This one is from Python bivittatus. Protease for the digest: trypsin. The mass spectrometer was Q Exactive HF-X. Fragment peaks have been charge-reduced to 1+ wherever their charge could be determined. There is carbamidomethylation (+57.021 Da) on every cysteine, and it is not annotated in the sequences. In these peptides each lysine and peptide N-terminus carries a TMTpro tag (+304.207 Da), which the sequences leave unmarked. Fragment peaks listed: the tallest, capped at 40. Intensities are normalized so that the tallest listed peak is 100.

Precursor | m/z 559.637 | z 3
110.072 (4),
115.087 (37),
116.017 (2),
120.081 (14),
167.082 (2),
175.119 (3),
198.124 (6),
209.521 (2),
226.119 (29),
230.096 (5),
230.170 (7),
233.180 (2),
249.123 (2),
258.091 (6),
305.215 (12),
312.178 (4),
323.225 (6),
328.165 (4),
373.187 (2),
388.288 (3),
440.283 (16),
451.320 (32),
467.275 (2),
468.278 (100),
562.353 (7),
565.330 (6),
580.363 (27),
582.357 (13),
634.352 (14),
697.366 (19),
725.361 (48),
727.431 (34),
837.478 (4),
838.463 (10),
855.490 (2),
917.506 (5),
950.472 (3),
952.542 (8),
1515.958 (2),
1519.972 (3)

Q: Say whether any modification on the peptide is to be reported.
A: No.

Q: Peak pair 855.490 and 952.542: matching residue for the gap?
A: The observed gap, 97.052, agrees with the residue mass of proline (P), 97.053.

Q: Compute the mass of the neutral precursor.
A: 1675.889 Da, calculated as (m/z − 1.00728) × 3.

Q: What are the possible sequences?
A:
1. YPCPQFEK - 0.99

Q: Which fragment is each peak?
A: 451.32 y1; 580.36 y2; 727.43 y3; 855.49 y4; 952.54 y5; 468.28 b1; 565.33 b2; 725.36 b3; 950.47 b5; 562.35 y2-H2O; 837.48 y4-H2O; 838.46 y4-NH3; 440.28 a1; 697.37 a3; 198.12 int(PQ-CO); 226.12 int(PQ); 230.10 int(PC-CO); 258.09 int(PC); 373.19 int(PQF); 120.08 imm F; 305.22 cleaved tag

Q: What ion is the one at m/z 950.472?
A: The peak at m/z 950.472 is the ion b5, which here means the first 5 residues (YPCPQ), charge 1+.